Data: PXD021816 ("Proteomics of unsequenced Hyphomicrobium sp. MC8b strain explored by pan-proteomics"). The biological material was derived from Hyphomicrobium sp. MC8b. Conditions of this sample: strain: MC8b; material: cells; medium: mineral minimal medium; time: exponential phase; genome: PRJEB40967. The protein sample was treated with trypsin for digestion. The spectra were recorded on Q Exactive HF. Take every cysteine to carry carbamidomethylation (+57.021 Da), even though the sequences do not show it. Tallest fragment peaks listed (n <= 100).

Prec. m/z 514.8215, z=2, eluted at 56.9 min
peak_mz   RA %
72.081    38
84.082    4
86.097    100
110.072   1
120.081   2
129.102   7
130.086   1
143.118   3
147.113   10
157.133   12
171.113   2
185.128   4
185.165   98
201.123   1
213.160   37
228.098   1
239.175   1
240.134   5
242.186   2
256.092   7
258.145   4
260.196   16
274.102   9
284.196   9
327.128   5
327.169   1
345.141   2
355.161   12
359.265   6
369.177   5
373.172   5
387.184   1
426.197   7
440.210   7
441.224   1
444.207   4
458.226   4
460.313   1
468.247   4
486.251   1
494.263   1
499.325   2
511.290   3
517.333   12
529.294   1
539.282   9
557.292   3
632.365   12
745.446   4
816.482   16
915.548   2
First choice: LVAEVEKLK
Est. probability: 0.99
Modifications: none; Chemical formula: C47H85N11O14; Error: +0.7 ppm; Intensity explained: 74%; Cleavages seen: 6 of 8; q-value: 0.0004; Protein match: Acyl-CoA reductase (SAMN04488557_0195, A0A1I7MTY6); Protein positions: 340-348; Neutral mass: 1027.628 Da; Stretches of unproven order: E4-V5, E6-K7
Matched peaks: 147.113 (y1), 260.196 (y2), 517.333 (y4), 745.446 (y6), 816.482 (y7), 915.548 (y8), 213.160 (b2), 284.196 (b3), 129.102 (y1-H2O), 130.086 (y1-NH3), 242.186 (y2-H2O), 499.325 (y4-H2O), 185.165 (a2), 143.118 (internal VA-CO), 171.113 (internal VA), 240.134 (internal EK-H2O), 258.145 (internal EK), 486.251 (internal EVEK), 72.081 (V immonium), 84.082 (K-NH3 immonium), 86.097 (L/I immonium)